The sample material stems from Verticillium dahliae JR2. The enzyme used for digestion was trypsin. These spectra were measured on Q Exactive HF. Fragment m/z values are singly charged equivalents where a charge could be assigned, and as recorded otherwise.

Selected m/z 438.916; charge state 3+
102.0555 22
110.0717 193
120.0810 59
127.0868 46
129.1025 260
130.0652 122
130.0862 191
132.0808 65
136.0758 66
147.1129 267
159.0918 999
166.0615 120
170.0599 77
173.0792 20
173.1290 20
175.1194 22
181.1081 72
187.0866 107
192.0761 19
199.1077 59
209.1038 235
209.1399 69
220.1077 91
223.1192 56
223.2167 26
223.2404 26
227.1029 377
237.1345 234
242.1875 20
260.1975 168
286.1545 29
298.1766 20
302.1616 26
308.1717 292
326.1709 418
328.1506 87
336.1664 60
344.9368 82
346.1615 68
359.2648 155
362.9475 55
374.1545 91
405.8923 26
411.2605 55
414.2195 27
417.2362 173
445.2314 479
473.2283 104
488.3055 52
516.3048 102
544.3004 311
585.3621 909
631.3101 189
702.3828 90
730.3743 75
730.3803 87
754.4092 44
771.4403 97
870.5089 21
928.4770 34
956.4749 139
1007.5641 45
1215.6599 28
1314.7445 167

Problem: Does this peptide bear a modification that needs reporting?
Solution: None to report.

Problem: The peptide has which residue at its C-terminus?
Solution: Lysine, written K.

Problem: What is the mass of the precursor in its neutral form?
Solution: Computed: 1313.726 Da. Method: (m/z − 1.00728) × 3.

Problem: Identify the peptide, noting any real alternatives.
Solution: {"VHAHVWPEVLK": "99%"}

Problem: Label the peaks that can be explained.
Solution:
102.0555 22 immonium E
110.0717 193 immonium H
120.0810 59 ?
127.0868 46 ?
129.1025 260 y1-H2O
130.0652 122 ?
130.0862 191 y1-NH3
132.0808 65 ?
136.0758 66 ?
147.1129 267 y1
159.0918 999 immonium W
166.0615 120 ?
170.0599 77 ?
173.0792 20 ?
173.1290 20 ?
175.1194 22 ?
181.1081 72 int(HA-CO)
187.0866 107 ?
192.0761 19 ?
199.1077 59 int(PE-CO)
209.1038 235 int(HA)
209.1399 69 a2
220.1077 91 ?
223.1192 56 b4^2+
223.2167 26 ?
223.2404 26 ?
227.1029 377 int(PE)
237.1345 234 b2
242.1875 20 y2-H2O
260.1975 168 y2
286.1545 29 int(VW)
298.1766 20 ?
302.1616 26 ?
308.1717 292 b3
326.1709 418 int(PEV)
328.1506 87 ?
336.1664 60 ?
344.9368 82 ?
346.1615 68 int(HAH)
359.2648 155 y3
362.9475 55 ?
374.1545 91 ?
405.8923 26 y10^3+
411.2605 55 ?
414.2195 27 b7^2+
417.2362 173 a4
445.2314 479 b4
473.2283 104 ?
488.3055 52 y4
516.3048 102 a5
544.3004 311 b5
585.3621 909 y5
631.3101 189 ?
702.3828 90 a6
730.3743 75 ?
730.3803 87 b6
754.4092 44 y6-NH3
771.4403 97 y6
870.5089 21 y7
928.4770 34 a8
956.4749 139 b8
1007.5641 45 y8
1215.6599 28 y10
1314.7445 167 ?